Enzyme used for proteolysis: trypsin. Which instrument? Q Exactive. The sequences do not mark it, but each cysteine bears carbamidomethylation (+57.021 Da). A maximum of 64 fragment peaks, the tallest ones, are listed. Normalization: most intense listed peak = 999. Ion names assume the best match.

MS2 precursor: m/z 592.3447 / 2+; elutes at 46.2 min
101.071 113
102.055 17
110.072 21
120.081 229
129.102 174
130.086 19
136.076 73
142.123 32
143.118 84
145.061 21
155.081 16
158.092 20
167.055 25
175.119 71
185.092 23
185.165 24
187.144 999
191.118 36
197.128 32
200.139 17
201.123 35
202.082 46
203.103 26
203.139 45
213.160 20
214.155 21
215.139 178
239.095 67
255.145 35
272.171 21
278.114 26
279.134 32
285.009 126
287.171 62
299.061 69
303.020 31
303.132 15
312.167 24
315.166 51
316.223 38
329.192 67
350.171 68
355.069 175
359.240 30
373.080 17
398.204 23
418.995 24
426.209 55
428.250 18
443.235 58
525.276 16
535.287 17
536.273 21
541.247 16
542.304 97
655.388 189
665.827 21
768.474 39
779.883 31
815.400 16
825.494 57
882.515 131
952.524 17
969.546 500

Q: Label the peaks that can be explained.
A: 175.12 (y1) | 272.17 (y2) | 329.19 (y3) | 443.24 (y4) | 542.30 (y5) | 655.39 (y6) | 768.47 (y7) | 825.49 (y8) | 882.52 (y9) | 969.55 (y10) | 215.14 (b2) | 158.09 (y1-NH3) | 255.15 (y2-NH3) | 312.17 (y3-NH3) | 426.21 (y4-NH3) | 525.28 (y5-NH3) | 952.52 (y10-NH3) | 197.13 (b2-H2O) | 398.20 (b5-H2O) | 187.14 (a2) | 145.06 (internal SG) | 155.08 (internal GP) | 185.17 (internal IV-CO) | 201.12 (internal LS) | 202.08 (internal SGG) | 213.16 (internal IV) | 315.17 (internal LSGG)

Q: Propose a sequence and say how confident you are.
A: TLSGGIIVNGPR
How sure: 99%

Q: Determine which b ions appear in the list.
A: b2.

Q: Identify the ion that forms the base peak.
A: m/z 187.144: a2, the first 2 residues (TL), charge 1+, minus CO.

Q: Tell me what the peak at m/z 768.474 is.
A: m/z 768.474 is due to y7, that is, the last 7 residues (IIVNGPR), charge 1+.

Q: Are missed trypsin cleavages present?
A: No, none.